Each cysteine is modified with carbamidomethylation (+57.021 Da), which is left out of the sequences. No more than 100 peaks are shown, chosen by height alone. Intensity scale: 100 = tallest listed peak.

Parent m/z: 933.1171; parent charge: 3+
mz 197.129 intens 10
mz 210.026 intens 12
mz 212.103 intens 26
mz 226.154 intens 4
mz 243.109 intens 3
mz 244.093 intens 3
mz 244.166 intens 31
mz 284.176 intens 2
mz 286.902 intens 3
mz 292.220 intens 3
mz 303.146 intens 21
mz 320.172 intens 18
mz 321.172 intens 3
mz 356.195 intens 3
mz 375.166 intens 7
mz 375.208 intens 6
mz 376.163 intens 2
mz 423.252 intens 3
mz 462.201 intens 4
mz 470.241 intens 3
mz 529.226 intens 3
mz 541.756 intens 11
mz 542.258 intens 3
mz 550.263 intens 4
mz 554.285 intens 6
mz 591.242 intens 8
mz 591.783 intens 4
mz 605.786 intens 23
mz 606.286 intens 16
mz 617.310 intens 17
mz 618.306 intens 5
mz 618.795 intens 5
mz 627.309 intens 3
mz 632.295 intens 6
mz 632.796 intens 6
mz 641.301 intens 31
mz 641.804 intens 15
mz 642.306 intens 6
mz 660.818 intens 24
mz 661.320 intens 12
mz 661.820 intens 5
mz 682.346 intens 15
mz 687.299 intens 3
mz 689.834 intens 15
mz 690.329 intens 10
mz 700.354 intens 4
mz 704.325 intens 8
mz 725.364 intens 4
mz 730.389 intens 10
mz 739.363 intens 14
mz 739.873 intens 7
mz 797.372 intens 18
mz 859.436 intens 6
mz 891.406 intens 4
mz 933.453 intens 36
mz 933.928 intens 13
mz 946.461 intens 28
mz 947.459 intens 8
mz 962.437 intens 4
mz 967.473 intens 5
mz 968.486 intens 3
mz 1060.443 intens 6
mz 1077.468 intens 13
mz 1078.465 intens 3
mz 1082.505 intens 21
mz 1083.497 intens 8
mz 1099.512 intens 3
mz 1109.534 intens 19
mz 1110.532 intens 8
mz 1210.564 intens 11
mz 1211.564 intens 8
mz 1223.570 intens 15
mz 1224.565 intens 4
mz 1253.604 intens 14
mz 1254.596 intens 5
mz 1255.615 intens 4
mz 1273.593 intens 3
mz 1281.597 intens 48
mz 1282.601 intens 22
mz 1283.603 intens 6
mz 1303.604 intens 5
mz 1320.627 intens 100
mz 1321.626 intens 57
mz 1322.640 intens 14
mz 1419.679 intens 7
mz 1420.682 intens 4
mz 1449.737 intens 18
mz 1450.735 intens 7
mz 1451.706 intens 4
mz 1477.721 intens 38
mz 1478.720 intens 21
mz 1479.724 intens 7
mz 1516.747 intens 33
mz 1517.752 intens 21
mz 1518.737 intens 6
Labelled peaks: y2 +PK = 244.166, y3 +M = 375.208, y5 +NQ = 617.310, y6 +I = 730.389, y7 +E = 859.436, y8 +S = 946.461, y9 +Y = 1109.534, y10 +N = 1223.570, y11 +P = 1320.627, y11++ = 660.818, y13 +PV = 1516.747, b2 +YR = 320.172, b4 +PH = 554.285, b5 +Q = 682.346, b6 +N(deam) = 797.372, b8 +GI = 967.473, b9 +D = 1082.505, b9++ = 541.756, b10 +Q = 1210.564, b10++ = 605.786, b11 +A = 1281.597, b11++ = 641.301, b12++ +P = 689.834, b13 +V = 1477.721, b13++ = 739.363, y2-H2O = 226.154, y11-NH3 = 1303.604, b2-NH3 = 303.146, b11-H2O++ = 632.295, b11-NH3++ = 632.796, a11 = 1253.604, internal PV = 197.129, internal PN = 212.103, internal NQ = 243.109, internal QN(deam) = 244.093, internal INQ = 356.195, internal PNY = 375.166, internal PNYS = 462.201, internal PNYSE = 591.242, internal PNYSEI = 704.325, b9++ M+1 = 542.258, b10++ M+1 = 606.286, b11++ M+1 = 641.804, b11++ M+2 = 642.306, y11++ M+1 = 661.320, y11++ M+2 = 661.820, y8 M+1 = 947.459, y9 M+1 = 1110.532, b10 M+1 = 1211.564, y10 M+1 = 1224.565, b11 M+1 = 1282.601, b11 M+2 = 1283.603, y11 M+1 = 1321.626, y11 M+2 = 1322.640, b13 M+1 = 1478.720, b13 M+2 = 1479.724, y13 M+1 = 1517.752
Sequence: YRPHQN(deam)GIDQAPVPNYSEINQMPK (near certain)
Mods: deamidation on N6
Chemical formula: C122H185N35O39S
Precursor mass error: +0.2 ppm
Matched intensity: 80%
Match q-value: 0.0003
Order taken from the database: Y1-R2, P3-H4, G7-I8, N20-Q21, P23-K24

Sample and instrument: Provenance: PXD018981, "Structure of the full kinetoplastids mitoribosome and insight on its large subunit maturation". Organisms in this study: Leishmania tarentolae and Trypanosoma cruzi cruzi. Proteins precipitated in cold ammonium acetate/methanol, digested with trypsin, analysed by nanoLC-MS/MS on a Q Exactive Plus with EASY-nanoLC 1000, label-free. Digestion: trypsin.